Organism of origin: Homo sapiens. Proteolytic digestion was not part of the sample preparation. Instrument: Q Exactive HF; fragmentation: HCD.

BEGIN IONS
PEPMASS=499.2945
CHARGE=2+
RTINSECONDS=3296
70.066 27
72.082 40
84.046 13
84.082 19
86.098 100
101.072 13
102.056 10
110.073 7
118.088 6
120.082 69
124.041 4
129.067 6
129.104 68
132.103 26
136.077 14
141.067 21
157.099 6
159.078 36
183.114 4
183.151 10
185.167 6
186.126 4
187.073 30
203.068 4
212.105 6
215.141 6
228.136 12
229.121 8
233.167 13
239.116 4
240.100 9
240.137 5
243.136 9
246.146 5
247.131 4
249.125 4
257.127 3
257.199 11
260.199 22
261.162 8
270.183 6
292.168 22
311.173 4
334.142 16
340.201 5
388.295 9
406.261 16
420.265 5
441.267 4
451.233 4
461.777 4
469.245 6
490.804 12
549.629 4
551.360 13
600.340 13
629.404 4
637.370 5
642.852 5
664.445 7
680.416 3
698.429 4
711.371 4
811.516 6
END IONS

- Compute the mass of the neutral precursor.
  M = (m/z − 1.00728) × 2 = 996.574 Da.

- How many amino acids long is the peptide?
  8 residues long.

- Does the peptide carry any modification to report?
  The answer is no.

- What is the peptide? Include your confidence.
  GEFLYKKL
P(correct): 99%

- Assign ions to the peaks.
  132.103 (y1), 260.199 (y2), 388.295 (y3), 551.360 (y4), 664.445 (y5), 811.516 (y6), 406.261 (y6²⁺), 187.073 (b2), 334.142 (b3), 461.777 (y7-H2O²⁺), 159.078 (a2), 233.167 (internal FL-CO), 257.199 (internal KK), 261.162 (internal FL), 292.168 (internal YK), 420.265 (internal YKK), 84.046 (Imm-E-H2O), 84.082 (Imm-K-NH3), 86.098 (Imm-L/I), 102.056 (Imm-E), 120.082 (Imm-F), 136.077 (Imm-Y)

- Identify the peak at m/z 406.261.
  m/z 406.261: y6²⁺, the last 6 residues (FLYKKL), charge 2+.

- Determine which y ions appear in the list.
  y1, y2, y3, y4, y5 and y6.

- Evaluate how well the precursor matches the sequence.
  The expected m/z is 499.2895, making the error +10.0 ppm.

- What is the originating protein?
  Cohesin subunit SA-2 (STAG2, Q8N3U4), residues 429 to 436.